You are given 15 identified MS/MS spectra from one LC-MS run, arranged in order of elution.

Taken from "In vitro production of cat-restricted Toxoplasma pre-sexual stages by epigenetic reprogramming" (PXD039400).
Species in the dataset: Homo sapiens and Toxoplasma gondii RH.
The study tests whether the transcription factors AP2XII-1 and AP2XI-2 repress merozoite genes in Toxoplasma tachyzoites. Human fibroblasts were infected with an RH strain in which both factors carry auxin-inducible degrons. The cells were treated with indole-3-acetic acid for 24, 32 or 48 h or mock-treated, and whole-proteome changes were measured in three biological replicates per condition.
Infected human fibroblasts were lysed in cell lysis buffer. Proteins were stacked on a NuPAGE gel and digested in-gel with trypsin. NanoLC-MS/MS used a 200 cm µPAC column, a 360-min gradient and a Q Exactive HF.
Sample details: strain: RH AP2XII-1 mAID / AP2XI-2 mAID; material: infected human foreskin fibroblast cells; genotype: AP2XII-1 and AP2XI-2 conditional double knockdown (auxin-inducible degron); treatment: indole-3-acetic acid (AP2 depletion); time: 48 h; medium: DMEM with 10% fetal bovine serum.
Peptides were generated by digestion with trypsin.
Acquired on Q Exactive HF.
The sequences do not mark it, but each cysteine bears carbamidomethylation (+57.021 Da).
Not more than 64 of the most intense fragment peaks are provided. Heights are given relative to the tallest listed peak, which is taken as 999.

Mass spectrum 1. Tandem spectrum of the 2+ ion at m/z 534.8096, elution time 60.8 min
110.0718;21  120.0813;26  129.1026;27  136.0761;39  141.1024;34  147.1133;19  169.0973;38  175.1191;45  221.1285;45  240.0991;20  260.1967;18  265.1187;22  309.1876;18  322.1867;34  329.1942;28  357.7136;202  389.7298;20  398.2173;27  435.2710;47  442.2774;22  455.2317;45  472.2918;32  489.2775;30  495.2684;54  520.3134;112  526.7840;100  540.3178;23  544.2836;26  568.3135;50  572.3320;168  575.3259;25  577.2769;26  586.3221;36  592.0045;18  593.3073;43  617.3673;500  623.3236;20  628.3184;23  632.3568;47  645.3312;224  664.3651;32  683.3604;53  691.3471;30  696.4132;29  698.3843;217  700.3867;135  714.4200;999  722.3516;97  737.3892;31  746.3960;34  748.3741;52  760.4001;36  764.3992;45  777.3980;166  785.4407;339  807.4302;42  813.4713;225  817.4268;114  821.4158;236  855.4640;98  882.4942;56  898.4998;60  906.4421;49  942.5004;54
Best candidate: VSPAPPPYLK
ID confidence: 99%
Fragment matches: y1 147.1133, y2 260.1967, y4 520.3134, y5 617.3673, y5++ 309.1876, y6 714.4200, y6++ 357.7136, y1-H2O 129.1026, b2-H2O 169.0973, int PPPY 455.2317, int PPPYL 568.3135, int PAPPPY 623.3236, Y immonium 136.0761
Likely also present: QEIQHLFR, 2+, precursor 535.79. Ions: y1 175.1191, y2 322.1867, y3 435.2710, y4 572.3320, y5 700.3867, y6 813.4713

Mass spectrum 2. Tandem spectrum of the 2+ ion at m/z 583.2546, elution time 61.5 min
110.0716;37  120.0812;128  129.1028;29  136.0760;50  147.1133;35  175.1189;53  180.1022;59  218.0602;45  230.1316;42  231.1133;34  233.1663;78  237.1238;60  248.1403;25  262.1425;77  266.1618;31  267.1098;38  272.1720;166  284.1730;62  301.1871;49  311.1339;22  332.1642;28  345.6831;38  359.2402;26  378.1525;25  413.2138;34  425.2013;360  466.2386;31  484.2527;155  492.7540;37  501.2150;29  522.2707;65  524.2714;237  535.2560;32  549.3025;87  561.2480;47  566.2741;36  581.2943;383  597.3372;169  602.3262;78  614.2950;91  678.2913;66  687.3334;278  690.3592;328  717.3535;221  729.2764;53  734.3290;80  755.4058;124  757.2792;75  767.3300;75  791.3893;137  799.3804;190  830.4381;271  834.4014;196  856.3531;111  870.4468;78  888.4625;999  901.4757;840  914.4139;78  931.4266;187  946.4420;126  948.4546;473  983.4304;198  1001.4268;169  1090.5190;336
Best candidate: GCNFYVYDK
ID confidence: 99%
Fragment matches: y1 147.1133, y2 262.1425, y3 425.2013, y4 524.2714, y5 687.3334, y6 834.4014, y7 948.4546, b2 218.0602, y1-H2O 129.1028, y7-NH3 931.4266, F immonium 120.0812, Y immonium 136.0760

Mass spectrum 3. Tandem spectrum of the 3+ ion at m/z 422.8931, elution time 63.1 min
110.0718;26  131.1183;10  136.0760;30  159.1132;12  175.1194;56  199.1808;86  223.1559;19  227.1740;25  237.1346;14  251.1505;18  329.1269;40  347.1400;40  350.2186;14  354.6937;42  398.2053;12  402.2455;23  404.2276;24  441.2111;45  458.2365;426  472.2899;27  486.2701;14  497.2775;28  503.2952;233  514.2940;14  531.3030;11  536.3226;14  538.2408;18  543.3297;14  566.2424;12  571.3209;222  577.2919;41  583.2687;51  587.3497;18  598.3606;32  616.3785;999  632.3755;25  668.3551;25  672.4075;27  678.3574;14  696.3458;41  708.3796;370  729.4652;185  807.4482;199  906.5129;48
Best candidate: LCSVVHLPADR
ID confidence: 99%
Fragment matches: y1 175.1194, y4 458.2365, y5 571.3209, y6 708.3796, y6++ 354.6937, y7 807.4482, y7++ 404.2276, y8 906.5129, y9++ 497.2775, y10++ 577.2919, b6 696.3458, y4-NH3 441.2111, a6 668.3551, int HL-CO 223.1559, int VH 237.1346, int HL 251.1505, int CSV-H2O 329.1269, int CSV 347.1400, int VHL 350.2186, H immonium 110.0718

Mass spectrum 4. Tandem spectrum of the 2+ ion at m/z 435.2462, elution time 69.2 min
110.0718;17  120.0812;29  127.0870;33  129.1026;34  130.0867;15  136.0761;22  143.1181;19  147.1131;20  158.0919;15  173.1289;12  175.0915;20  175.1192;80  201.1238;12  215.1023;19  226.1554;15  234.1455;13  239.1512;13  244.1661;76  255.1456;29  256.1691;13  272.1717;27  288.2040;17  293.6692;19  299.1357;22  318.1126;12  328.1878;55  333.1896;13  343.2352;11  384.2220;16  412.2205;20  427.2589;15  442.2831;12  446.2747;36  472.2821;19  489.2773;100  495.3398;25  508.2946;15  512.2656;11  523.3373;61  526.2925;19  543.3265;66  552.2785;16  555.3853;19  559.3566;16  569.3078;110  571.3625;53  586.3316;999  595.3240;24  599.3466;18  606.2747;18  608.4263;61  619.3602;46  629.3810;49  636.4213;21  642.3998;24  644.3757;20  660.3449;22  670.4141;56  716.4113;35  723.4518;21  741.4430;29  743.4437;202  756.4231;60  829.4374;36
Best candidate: [Acetyl]-AGLPSNLR
ID confidence: 99%
Fragment matches: y1 175.1192, y2 288.2040, y4 489.2773, y5 586.3316, y5++ 293.6692, y1-NH3 158.0919, y5-NH3 569.3078, a3 256.1691, int PSN 299.1357, int LPSN 412.2205

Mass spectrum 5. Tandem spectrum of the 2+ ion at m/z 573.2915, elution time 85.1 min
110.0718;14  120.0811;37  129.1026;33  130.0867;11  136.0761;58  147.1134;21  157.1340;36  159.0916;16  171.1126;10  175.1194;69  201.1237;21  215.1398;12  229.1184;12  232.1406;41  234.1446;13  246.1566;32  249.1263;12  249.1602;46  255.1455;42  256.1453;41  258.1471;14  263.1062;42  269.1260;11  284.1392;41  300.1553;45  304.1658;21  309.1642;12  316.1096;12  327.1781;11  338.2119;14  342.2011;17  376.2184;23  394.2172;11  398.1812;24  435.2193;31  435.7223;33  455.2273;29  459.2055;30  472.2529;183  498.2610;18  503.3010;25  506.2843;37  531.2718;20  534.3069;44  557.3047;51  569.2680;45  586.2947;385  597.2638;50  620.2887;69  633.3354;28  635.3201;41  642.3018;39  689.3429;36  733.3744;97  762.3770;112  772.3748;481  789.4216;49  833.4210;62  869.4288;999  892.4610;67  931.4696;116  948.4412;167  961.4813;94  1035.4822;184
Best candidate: LYPWNPEAR
ID confidence: 99%
Fragment matches: y1 175.1194, y2 246.1566, y4 472.2529, y5 586.2947, y6 772.3748, y7 869.4288, y7++ 435.2193, y4-NH3 455.2273, y5-NH3 569.2680, a2 249.1602, int PW-CO 256.1453, int PW 284.1392, int PWN 398.1812, Y immonium 136.0761, W immonium 159.0916, y7++ iso1 435.7223

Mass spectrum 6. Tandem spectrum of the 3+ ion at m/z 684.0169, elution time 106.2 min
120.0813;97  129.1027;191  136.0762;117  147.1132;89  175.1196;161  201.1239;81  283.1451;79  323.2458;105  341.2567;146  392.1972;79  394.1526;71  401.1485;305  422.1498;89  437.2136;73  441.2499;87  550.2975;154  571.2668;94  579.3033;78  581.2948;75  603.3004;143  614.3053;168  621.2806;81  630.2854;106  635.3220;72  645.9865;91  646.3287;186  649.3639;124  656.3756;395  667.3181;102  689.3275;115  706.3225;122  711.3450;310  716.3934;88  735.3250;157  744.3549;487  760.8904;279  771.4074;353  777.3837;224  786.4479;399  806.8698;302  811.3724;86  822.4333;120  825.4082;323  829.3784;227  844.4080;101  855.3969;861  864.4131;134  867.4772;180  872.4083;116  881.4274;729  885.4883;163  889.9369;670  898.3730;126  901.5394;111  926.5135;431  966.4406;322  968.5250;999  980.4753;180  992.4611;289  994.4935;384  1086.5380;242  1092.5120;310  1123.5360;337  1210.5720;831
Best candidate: KVIPGMDVSELHYEYAAK
ID confidence: 99%
Fragment matches: y1 147.1132, y5 581.2948, y6 744.3549, y7 881.4274, y8 994.4935, y9 1123.5360, y10 1210.5720, y14++ 806.8698, y15++ 855.3969, b3 341.2567, y1-H2O 129.1027, y2-NH3 201.1239, y11-H2O++ 646.3287, b3-H2O 323.2458, int PGMD 401.1485, Y immonium 136.0762

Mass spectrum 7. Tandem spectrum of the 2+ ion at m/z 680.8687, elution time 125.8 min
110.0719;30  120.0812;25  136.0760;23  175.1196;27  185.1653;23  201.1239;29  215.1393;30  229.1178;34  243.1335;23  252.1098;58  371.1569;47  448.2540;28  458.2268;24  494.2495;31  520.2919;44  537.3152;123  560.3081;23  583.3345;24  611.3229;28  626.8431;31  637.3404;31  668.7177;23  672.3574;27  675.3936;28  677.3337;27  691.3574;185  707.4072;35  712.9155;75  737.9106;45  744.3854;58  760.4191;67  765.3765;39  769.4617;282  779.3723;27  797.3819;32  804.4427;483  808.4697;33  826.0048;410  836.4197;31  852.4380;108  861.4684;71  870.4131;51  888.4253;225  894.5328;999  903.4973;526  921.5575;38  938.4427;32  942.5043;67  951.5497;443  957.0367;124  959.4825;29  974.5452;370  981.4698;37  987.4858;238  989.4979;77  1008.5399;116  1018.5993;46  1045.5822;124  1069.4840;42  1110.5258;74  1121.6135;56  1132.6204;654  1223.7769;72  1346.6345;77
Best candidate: VESAAVLCALATR
ID confidence: 99%
Fragment matches: y1 175.1196, y6 691.3574, y7 804.4427, y8 903.4973, y9 974.5452, y10 1045.5822, y11 1132.6204, b2 229.1178, b5 458.2268, a2 201.1239, precursor-NH3++ 672.3574

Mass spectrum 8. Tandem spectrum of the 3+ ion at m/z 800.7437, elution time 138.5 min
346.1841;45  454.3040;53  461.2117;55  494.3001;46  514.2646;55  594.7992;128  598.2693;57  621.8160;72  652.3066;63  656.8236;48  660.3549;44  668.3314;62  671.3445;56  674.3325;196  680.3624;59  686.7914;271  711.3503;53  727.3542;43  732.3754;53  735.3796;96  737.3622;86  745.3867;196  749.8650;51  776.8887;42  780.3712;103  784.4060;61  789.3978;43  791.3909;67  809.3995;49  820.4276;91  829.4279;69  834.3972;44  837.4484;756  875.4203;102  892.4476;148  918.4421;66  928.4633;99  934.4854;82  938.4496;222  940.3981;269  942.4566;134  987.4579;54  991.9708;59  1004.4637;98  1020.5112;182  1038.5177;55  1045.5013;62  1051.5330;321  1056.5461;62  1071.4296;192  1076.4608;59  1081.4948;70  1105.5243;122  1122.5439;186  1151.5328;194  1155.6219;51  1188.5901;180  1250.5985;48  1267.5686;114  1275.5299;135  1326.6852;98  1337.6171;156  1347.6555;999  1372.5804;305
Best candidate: EANNPVTLTIPQTEFPTEDKR
ID confidence: 90%
Fragment matches: y6 745.3867, y7 892.4476, y9 1122.5439, y10 1250.5985, y11 1347.6555, y11++ 674.3325, y7-NH3 875.4203, y8-NH3 1004.4637, y9-NH3 1105.5243, y14-NH3++ 829.4279

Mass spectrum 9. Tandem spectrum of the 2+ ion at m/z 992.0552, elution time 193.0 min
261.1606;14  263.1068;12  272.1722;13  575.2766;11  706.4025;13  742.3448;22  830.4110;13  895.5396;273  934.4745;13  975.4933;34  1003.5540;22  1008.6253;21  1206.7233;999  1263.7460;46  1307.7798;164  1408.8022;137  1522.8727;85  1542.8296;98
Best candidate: FLAENTTPTLPSVQLVPR
ID confidence: 90%
Fragment matches: y2 272.1722, y8 895.5396, y9 1008.6253, y11 1206.7233, y12 1307.7798, y13 1408.8022, y14 1522.8727, b2 261.1606, b5 575.2766, b9 975.4933

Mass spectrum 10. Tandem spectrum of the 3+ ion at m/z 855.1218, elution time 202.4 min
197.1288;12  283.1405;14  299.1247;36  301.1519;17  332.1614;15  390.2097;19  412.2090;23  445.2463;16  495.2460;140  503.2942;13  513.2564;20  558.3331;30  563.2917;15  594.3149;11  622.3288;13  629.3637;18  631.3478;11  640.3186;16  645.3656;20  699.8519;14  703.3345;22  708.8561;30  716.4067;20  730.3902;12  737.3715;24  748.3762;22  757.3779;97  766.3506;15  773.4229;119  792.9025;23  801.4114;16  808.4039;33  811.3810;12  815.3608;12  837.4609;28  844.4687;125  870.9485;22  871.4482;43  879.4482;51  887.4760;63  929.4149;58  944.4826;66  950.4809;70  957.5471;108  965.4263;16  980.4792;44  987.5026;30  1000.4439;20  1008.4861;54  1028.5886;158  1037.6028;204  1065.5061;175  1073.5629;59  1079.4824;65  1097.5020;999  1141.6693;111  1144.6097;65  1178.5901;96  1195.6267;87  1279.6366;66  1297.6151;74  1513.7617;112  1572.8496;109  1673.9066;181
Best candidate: NSVANGTFVTGSSSLLALAGASTGKPR
ID confidence: 90%
Fragment matches: y5 558.3331, y6 645.3656, y7 716.4067, y8 773.4229, y9 844.4687, y10 957.5471, y11 1028.5886, y12 1141.6693, y17 1572.8496, y18 1673.9066, y18++ 837.4609, b3 301.1519, b3-H2O 283.1405
Likely also present: SPFLLASGSSDDNAGLFGVAPHTLGPHAGSSPEAR, 4+, precursor 855.67. Ions: b3 332.1614, b4 445.2463, b6 629.3637, y7 703.3345, y10 1008.4861, y11 1065.5061, y12 1178.5901, y13 1279.6366

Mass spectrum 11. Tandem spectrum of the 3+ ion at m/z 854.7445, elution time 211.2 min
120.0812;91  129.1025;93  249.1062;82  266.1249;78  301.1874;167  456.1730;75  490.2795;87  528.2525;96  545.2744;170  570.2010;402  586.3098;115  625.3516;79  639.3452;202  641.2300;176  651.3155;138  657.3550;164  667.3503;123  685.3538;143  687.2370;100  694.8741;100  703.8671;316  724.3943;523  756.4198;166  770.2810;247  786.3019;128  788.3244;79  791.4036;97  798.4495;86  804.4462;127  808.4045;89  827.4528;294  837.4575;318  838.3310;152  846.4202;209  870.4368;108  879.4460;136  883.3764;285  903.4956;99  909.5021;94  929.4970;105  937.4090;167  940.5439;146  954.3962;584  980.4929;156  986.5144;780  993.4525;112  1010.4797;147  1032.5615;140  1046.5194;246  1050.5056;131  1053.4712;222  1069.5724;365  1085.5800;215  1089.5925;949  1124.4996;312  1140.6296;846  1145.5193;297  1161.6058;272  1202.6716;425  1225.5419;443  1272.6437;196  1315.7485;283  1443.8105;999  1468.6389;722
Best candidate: GIM[Oxidation]NLPNEDCAVFVGMLQQQPGK
ID confidence: 90%
Fragment matches: y3 301.1874, y6 685.3538, y7 798.4495, y8 929.4970, y9 986.5144, y10 1085.5800, b5 545.2744, y1-H2O 129.1025, b5-NH3 528.2525, F immonium 120.0812

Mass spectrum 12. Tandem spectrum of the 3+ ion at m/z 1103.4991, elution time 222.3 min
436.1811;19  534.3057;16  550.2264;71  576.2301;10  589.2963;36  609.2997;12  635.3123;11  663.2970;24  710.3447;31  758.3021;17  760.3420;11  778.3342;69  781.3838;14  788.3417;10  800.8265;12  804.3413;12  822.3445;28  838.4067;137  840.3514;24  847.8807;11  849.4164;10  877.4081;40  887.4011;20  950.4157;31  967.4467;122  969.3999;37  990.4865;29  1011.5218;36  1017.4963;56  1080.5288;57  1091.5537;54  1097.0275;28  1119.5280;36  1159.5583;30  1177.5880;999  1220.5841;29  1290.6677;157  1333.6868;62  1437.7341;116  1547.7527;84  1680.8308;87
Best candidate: EHPDM[Oxidation]TIECVDDGLGGEFLPLEGATSSYPR
ID confidence: 90%
Fragment matches: y5 609.2997, y6 710.3447, y7 781.3838, y8 838.4067, y9 967.4467, y10 1080.5288, y11 1177.5880, y11++ 589.2963, y12 1290.6677, y13 1437.7341, y16 1680.8308, b7 840.3514, b8 969.3999, y9-NH3 950.4157, b7-H2O 822.3445

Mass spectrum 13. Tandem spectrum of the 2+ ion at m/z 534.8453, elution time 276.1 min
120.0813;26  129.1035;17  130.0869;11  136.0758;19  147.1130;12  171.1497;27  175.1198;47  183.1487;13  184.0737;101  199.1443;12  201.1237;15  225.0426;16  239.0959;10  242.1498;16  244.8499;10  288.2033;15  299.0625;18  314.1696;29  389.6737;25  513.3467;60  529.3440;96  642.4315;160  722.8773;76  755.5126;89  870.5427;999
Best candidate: VVDLLQLLR
ID confidence: 99%
Fragment matches: y1 175.1198, y2 288.2033, y4 529.3440, y5 642.4315, y6 755.5126, y7 870.5427, b2 199.1443, b3 314.1696, a2 171.1497, int LQ 242.1498

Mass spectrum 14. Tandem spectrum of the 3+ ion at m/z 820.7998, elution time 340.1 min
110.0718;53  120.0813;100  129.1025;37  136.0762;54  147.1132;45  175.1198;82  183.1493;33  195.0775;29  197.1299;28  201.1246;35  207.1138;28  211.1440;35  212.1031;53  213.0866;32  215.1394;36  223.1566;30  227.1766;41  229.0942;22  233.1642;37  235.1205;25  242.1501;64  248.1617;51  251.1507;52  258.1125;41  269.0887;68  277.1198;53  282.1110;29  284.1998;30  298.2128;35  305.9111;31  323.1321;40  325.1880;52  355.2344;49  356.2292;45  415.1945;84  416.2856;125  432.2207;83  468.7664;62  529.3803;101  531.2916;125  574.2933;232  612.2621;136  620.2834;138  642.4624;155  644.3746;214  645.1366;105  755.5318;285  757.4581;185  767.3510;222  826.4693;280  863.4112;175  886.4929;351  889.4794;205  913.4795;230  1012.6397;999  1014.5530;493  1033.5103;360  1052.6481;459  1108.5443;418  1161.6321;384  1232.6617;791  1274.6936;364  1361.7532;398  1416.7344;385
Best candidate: TPHLSKPLLIQAFQELLVQER
ID confidence: 90%
Fragment matches: y1 175.1198, y3 432.2207, y4 531.2916, y5 644.3746, y6 757.4581, y7 886.4929, y8 1014.5530, y9 1161.6321, y10 1232.6617, y3-NH3 415.1945, int LIQ 355.2344, H immonium 110.0718, F immonium 120.0813

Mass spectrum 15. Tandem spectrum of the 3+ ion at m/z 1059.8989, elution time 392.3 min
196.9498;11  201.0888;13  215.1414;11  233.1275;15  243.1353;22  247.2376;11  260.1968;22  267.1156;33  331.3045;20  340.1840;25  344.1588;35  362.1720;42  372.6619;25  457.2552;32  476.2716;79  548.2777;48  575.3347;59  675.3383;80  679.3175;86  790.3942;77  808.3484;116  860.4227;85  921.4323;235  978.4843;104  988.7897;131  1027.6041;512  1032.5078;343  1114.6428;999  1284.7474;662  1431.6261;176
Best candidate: MYAEALELIPYTLAENAGLSPLEIVTDLK
ID confidence: 90%
Fragment matches: y2 260.1968, y4 476.2716, y5 575.3347, y9 1027.6041, y10 1114.6428, y12 1284.7474, b6 679.3175, b7 808.3484, b8 921.4323, a2 267.1156, int AE 201.0888, int LE 243.1353, int PLE 340.1840, int PYT-H2O 344.1588, int PYT 362.1720, int PYTLAE 675.3383